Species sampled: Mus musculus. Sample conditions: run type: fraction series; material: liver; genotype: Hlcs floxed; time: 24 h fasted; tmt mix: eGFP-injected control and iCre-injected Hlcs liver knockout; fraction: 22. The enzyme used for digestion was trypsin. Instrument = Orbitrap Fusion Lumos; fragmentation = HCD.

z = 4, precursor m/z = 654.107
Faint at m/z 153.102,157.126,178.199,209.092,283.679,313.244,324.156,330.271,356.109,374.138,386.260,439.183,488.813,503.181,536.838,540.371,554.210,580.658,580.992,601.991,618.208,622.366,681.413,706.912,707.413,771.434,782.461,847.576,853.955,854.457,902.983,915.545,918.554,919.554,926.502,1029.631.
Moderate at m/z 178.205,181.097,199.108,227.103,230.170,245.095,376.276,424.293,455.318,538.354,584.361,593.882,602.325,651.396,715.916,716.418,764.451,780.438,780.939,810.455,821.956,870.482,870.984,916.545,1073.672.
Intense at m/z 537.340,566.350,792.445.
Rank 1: EPK[+229.1629]PEPM[+15.9949]EEDLPENK[+229.1629]K[+229.1629]
Chance of being right: 0.98
Alternative assignments: -
Chemical formula: C106[13C]12H192N23[15N]3O37S; Explained intensity: 74%; Bond coverage: 13 of 15; Neutral mass: 2612.399 Da; Order taken from the database: E1-P2, N14-K15
Marked peaks: 537.340 (y5^2) | 566.350 (b3-18) | 792.445 (b5-18) | 593.882 (y6^2) | 230.170 (whole tag) | 584.361 (b3) | 780.939 (y9^2+i) | 1073.672 (y5) | 780.438 (y9^2) | 651.396 (y7^2) | 716.418 (y8^2+i) | 821.956 (y10-64^2) | 715.916 (y8^2) | 245.095 (int PM[+15.9949]) | 455.318 (int PK[+229.1629]) | 424.293 (y3^2) | 227.103 (b2) | 199.108 (a2) | 602.325 (y11^3+i) | 810.455 (b5) | 376.276 (y1) | 771.434 (y9-18^2) | 618.208 (int PM[+15.9949]EED) | 209.092 (b2-18) | 374.138 (int EPM[+15.9949]) | 854.457 (y10^2+i) | 601.991 (y11^3) | 681.413 (b4) | 488.813 (y4^2) | 707.413 (y8-18^2+i) | 853.955 (y10^2) | 706.912 (y8-18^2) | 782.461 (a5) | 503.181 (int EPM[+15.9949]E) | 324.156 (int PEP) | 283.679 (b3-18^2) | 847.576 (y3)